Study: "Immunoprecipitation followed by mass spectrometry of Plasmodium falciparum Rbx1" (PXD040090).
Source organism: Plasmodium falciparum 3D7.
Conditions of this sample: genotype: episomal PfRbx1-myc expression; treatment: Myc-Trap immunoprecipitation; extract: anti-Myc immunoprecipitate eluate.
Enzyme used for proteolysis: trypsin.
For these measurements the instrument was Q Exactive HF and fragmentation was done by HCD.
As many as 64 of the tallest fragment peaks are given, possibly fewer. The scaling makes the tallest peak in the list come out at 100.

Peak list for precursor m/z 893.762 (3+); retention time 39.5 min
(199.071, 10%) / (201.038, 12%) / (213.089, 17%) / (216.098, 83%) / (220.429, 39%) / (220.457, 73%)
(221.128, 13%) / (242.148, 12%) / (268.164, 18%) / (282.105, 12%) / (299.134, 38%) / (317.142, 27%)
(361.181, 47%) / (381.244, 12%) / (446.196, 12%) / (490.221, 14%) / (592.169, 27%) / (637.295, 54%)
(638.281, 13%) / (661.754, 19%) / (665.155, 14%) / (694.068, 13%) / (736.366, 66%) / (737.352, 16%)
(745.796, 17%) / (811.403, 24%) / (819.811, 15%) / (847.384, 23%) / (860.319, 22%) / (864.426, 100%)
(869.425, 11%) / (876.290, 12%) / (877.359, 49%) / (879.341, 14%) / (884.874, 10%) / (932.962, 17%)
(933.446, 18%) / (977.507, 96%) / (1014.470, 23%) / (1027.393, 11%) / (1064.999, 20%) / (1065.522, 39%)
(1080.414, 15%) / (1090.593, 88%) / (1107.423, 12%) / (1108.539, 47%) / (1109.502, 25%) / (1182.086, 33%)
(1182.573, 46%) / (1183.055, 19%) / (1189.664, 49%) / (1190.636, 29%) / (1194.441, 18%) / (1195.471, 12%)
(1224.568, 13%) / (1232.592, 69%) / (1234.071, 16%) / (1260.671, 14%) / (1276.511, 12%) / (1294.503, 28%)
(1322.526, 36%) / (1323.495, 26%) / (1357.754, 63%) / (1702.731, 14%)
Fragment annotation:
| m/z | ion |
|---|---|
| 864.43 | y7 |
| 977.51 | y8 |
| 1090.59 | y9 |
| 216.10 | b2 |
| 1232.59 | y21 2+ |
| 736.37 | y6 |
| 1357.75 | y12 |
| 637.30 | y5 |
| 1189.66 | y10 |
| 1108.54 | y19 2+ |
| 361.18 | y3 |
| 299.13 | b3-H2O |
| 1322.53 | b11 |
| 1182.09 | y20 2+ |
| 317.14 | b3 |
| 847.38 | y7-NH3 |
| 1065.00 | y18 2+ |
| 268.16 | int. PAV |
| 932.96 | y16 2+ |
| 1080.41 | b9 |
| 490.22 | y4 |
| 1260.67 | y11 |
| 446.20 | b4-H2O |
| 242.15 | int. IQ |
| 199.07 | b2-NH3 |
Possible peptides:
* SQTFSTYQDNQPAVLIQVFEGER with a sodium ion in place of a proton (+21.982 Da); the site is not settled [0.90]